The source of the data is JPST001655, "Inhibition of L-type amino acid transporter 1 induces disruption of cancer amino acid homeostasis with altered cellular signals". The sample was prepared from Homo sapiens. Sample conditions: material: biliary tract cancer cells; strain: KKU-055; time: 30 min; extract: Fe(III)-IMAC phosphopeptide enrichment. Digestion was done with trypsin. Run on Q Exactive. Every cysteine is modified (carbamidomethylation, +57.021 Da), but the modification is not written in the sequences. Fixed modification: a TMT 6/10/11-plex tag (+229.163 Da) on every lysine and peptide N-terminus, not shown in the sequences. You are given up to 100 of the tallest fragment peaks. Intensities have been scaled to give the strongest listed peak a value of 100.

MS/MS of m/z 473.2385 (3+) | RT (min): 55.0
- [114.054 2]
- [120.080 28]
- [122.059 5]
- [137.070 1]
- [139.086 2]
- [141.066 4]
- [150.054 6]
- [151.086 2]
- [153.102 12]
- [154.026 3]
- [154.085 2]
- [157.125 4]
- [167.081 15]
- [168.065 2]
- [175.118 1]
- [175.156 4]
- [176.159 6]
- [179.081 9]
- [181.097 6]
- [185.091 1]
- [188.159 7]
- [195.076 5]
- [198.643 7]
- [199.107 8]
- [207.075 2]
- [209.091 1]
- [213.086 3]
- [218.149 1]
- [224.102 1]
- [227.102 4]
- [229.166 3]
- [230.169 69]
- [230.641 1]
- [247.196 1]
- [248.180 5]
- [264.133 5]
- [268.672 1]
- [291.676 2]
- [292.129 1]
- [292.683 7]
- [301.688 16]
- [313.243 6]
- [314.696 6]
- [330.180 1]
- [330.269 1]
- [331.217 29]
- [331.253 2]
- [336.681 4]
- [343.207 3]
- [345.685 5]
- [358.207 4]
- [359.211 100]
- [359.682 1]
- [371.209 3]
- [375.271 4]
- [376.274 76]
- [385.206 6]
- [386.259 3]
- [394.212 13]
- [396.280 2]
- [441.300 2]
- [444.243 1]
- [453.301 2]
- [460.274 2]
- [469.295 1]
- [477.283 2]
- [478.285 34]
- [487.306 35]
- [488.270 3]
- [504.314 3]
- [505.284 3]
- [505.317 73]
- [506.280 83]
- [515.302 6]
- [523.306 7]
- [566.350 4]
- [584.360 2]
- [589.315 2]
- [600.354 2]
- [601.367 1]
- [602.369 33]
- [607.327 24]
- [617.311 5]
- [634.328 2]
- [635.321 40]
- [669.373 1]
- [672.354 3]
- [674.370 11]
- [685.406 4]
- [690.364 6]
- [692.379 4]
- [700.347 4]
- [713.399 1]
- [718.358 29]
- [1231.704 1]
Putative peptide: EFET[Phospho]PEK
Confidence in the match: confident
Modified residues: phosphorylation on T4
Calculated mass: 1416.6944 Da
Mass error: -0.5 ppm
Backbone bonds with an ion: 6 of 6
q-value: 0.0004
Taxon: Homo sapiens
Assignments:
| m/z | ion |
|---|---|
| 120.080 | immonium F |
| 199.107 | internal PE-CO |
| 209.091 | internal PE-H2O |
| 227.102 | internal PE |
| 230.169 | cleaved tag |
| 292.683 | y(3)-H2O²⁺ |
| 301.688 | y(3)²⁺ |
| 331.217 | a(1) |
| 343.207 | y(4)-H3PO4²⁺ |
| 359.211 | b(1) |
| 376.274 | y(1) |
| 478.285 | a(2) |
| 487.306 | y(2)-H2O |
| 488.270 | b(2)-H2O |
| 505.317 | y(2) |
| 506.280 | b(2) |
| 584.360 | y(3)-H2O |
| 602.369 | y(3) |
| 607.327 | a(3) |
| 617.311 | b(3)-H2O |
| 635.321 | b(3) |
| 685.406 | y(4)-H3PO4 |
| 718.358 | b(4)-H3PO4 |